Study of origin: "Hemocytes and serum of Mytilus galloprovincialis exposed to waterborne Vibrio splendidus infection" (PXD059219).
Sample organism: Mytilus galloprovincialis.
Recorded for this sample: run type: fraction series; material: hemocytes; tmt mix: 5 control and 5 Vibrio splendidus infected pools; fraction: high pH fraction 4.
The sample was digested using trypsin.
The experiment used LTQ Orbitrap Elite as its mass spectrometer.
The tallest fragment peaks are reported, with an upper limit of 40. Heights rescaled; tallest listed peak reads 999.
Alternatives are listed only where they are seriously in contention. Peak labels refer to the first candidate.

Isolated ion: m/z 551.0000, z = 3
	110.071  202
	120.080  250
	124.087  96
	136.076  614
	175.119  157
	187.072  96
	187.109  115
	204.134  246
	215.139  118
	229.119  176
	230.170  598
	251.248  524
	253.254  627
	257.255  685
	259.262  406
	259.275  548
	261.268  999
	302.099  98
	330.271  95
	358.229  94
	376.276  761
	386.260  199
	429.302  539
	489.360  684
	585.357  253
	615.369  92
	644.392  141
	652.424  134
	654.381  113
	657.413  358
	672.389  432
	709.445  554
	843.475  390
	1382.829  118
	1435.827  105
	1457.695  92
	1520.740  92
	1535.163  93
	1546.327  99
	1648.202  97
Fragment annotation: y1 +K(tmt) at 376.276; y2 +L at 489.360; y3 +Y at 652.424; y4 +G at 709.445; b2 +AK(tmt) at 429.302; b4 +LD at 657.413; b6 +AD at 843.475; internal DAD at 302.099; imm Y at 136.076; cleaved tag at 230.170
Call: AK(tmt)LDADVGYLK(tmt)
Assignment confidence: very high, 99%
Modified residues: a TMT 6/10/11-plex tag on K2 and a TMT 6/10/11-plex tag on K11
Calculated mass: 1649.9758 Da
Error: +1.4 ppm
Bonds covered: 7 of 10
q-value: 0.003
Observed mass: 1649.978 Da